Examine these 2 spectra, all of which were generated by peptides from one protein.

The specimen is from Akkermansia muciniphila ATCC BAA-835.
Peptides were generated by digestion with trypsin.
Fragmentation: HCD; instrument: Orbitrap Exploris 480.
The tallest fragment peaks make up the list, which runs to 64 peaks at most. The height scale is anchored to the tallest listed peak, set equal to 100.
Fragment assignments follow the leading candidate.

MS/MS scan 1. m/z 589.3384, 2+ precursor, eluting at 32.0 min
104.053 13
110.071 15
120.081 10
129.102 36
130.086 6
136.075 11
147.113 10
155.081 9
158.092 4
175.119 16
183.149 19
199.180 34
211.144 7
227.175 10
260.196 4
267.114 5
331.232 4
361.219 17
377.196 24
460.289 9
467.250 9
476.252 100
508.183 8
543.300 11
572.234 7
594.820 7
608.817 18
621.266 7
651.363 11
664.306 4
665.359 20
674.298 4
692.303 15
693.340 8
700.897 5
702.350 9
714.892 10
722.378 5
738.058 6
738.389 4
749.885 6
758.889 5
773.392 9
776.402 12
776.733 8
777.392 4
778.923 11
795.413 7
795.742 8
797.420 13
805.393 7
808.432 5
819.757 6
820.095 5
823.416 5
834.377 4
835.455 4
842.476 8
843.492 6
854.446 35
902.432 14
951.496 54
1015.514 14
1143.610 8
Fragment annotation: y1-18 (129.10) | y1-17 (130.09) | imm(Y) (136.08) | y1 (147.11) | a2 (199.18) | b2 (227.18) | y2 (260.20) | y3 (331.23) | y9-18^2 (467.25) | y9^2 (476.25) | internal PGSCY (508.18) | internal PGSCYI (621.27) | y7 (797.42) | y8 (854.45) | y9 (951.50)
Peptide: ILPGSCYIALK
Certainty: 99%

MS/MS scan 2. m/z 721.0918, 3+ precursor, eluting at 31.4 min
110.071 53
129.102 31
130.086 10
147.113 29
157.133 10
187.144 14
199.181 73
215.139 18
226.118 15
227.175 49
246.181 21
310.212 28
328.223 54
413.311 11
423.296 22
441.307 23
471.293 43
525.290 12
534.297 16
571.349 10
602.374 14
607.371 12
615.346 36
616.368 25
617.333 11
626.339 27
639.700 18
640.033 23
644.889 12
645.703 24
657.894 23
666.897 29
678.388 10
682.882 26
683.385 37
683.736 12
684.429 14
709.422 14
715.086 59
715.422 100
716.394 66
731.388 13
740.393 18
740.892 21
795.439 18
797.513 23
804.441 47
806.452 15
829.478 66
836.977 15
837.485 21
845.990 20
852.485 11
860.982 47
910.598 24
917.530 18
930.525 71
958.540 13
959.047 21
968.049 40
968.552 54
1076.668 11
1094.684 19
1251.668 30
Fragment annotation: imm(H) (110.07) | y1-18 (129.10) | y1-17 (130.09) | y1 (147.11) | internal LT-28 (187.14) | a2 (199.18) | internal LT (215.14) | internal PQ (226.12) | b2 (227.18) | y2 (246.18) | b3-18 (310.21) | b3 (328.22) | a4 (413.31) | b4-18 (423.30) | b4 (441.31) | y4 (471.29) | y10-18^2 (525.29) | y10^2 (534.30) | b11-18^2 (607.37) | y6 (615.35) | b11^2 (616.37) | y12-18^2 (617.33) | y12^2 (626.34) | y18^3 (645.70) | b12-18^2 (657.89) | b12^2 (666.90) | y13^2 (682.88) | y13^2 isotope (683.39) | prec-18^3 (715.09) | prec-17^3 (715.42) | y7 (716.39) | y14-18^2 (731.39) | y14^2 (740.39) | y14^2 isotope (740.89) | y15-18^2 (795.44) | b7 (797.51) | y15^2 (804.44) | y8 (829.48) | b16-17^2 (837.49) | b16^2 (845.99) | y16^2 (860.98) | b8 (910.60) | y17^2 (917.53) | y9 (930.53) | b18^2 (958.54) | y18-18^2 (959.05) | y18^2 (968.05) | y18^2 isotope (968.55) | b10-18 (1076.67) | b10 (1094.68) | y12 (1251.67)
Peptide: LLTLLKDLPSHTLTGSPQVK
Certainty: 99%

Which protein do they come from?
UDP-N-acetylmuramoyl-L-alanyl-D-glutamate--2,6-diaminopimelate ligase (murE, B2UPL3).

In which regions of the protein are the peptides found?
LLTLLKDLPSHTLTGSPQVK (3-22), ILPGSCYIALK (33-43).

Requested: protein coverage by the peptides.
Of the 501 residues in the protein, the peptides cover 31, or 6%.